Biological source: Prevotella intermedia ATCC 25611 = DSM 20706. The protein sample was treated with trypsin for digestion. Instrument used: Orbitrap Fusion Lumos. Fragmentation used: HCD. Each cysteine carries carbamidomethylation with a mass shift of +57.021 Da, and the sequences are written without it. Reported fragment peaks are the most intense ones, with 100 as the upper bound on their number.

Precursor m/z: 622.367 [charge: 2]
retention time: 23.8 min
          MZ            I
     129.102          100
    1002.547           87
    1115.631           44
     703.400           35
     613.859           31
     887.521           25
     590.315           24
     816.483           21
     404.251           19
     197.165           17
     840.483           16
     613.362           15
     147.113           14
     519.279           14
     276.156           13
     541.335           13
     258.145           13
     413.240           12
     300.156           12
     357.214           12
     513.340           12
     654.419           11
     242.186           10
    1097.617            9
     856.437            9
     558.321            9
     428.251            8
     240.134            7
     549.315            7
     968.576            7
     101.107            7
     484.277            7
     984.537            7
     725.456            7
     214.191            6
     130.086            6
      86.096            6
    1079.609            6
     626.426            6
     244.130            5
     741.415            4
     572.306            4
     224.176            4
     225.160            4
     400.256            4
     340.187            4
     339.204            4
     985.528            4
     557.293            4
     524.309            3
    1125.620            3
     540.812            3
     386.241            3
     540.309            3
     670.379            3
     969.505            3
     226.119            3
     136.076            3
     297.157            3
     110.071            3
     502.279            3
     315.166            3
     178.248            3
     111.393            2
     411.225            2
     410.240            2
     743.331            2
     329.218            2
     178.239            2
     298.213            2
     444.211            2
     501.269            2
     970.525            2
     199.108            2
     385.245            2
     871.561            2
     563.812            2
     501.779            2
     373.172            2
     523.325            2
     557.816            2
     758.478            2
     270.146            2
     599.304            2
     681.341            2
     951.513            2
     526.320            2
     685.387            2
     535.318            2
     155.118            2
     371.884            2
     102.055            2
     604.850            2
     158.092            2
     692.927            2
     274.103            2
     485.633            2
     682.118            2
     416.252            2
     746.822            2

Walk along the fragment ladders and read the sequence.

Charge 2+ and m/z 622.367 put the neutral mass of the precursor at 1242.719 Da.

y ions read from the C-terminal end; the starting point is water plus a proton (19.018):
y1 147.113: +128.095 = K
y2 276.156: +129.043 = E
y3 404.251: +128.095 = K
y4 519.279: +115.028 = D
y5 590.315: +71.036 = A
y6 703.400: +113.085 = L/I
y7 816.483: +113.083 = L/I
y8 887.521: +71.038 = A
y9 1002.547: +115.026 = D
y10 1115.631: +113.084 = L/I
Difference between MH+ and the last y ion: 128.10 = K

In the b series, reading runs from the N-terminus and begins at a proton (1.007):
b2 242.186: +241.179 = possibly K + L/I
b3 357.214: +115.028 = D
b4 428.251: +71.037 = A
b5 541.335: +113.084 = L/I
b6 654.419: +113.084 = L/I
b7 725.456: +71.037 = A
b8 840.483: +115.027 = D
b9 968.576: +128.093 = K
b10 1097.617: +129.041 = E
Delta mass, final b ion to full peptide (MH+ minus water): 128.10 = K

matched_peptide = KIDALLADKEK; calculated_mass = 1242.718 Da. Note that the steps do not separate L from I.

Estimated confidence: confident, 99%
Assigned peaks:
mz,ion
129.102,y1-18
1002.547,y9
1115.631,y10
703.400,y6
613.859,parent-17(2+)
887.521,y8
590.315,y5
816.483,y7
404.251,y3
840.483,b8
613.362,parent-18(2+)
147.113,y1
519.279,y4
276.156,y2
541.335,b5
258.145,y2-18
413.240,internal IDAL
300.156,internal IDA
357.214,b3
513.340,a5
654.419,b6
242.186,b2
1097.617,b10
558.321,y10(2+)
428.251,b4
549.315,b10(2+)
968.576,b9
101.107,a1
984.537,y9-18
725.456,b7
214.191,a2
130.086,y1-17
86.096,immonium L/I
1079.609,b10-18
626.426,a6
244.130,internal DK
572.306,y5-18
224.176,b2-18
225.160,b2-17
400.256,a4
340.187,b3-17
339.204,b3-18
985.528,y9-17
524.309,b5-17
540.812,b10-18(2+) iso1
386.241,y3-18
540.309,b10-18(2+)
315.166,internal ADK
411.225,b4-17
410.240,b4-18
329.218,a3
298.213,internal ALL
444.211,internal ADKE
501.269,y4-18
501.779,y9(2+)
373.172,internal DKE
523.325,b5-18
685.387,y6-18
102.055,immonium E